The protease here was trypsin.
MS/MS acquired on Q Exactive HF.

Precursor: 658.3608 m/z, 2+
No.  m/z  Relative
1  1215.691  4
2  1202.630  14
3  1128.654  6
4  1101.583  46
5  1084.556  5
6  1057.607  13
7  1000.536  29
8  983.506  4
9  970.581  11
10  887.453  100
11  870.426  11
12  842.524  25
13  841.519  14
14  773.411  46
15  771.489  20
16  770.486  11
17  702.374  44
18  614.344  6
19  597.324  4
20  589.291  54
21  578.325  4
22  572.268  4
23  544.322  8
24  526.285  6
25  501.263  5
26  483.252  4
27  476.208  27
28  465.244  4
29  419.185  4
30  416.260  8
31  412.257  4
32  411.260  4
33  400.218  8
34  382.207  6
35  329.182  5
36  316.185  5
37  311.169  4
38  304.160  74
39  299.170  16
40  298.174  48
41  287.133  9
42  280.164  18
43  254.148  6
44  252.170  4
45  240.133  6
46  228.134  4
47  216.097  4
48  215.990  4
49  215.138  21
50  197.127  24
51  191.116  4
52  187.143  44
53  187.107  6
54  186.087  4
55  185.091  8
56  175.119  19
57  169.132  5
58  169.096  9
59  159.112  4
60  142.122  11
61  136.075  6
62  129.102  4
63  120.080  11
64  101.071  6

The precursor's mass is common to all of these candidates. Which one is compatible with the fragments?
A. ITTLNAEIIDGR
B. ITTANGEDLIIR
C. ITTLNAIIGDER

C - ITTLNAIIGDER.

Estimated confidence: 0.90
Ions assigned: {"175.119": "y(1)", "304.160": "y(2)", "419.185": "y(3)", "476.208": "y(4)", "589.291": "y(5)", "702.374": "y(6)", "773.411": "y(7)", "887.453": "y(8)", "1000.536": "y(9)", "1101.583": "y(10)", "1202.630": "y(11)", "215.138": "b(2)", "316.185": "b(3)", "614.344": "b(6)", "287.133": "y(2)-NH3", "572.268": "y(5)-NH3", "870.426": "y(8)-NH3", "983.506": "y(9)-NH3", "1084.556": "y(10)-NH3", "197.127": "b(2)-H2O", "298.174": "b(3)-H2O", "411.260": "b(4)-H2O", "526.285": "b(5)-NH3", "597.324": "b(6)-NH3", "187.143": "a(2)", "186.087": "internal NA", "228.134": "internal LN", "299.170": "internal LNA", "311.169": "internal TLN-H2O", "329.182": "internal TLN", "400.218": "internal TLNA"}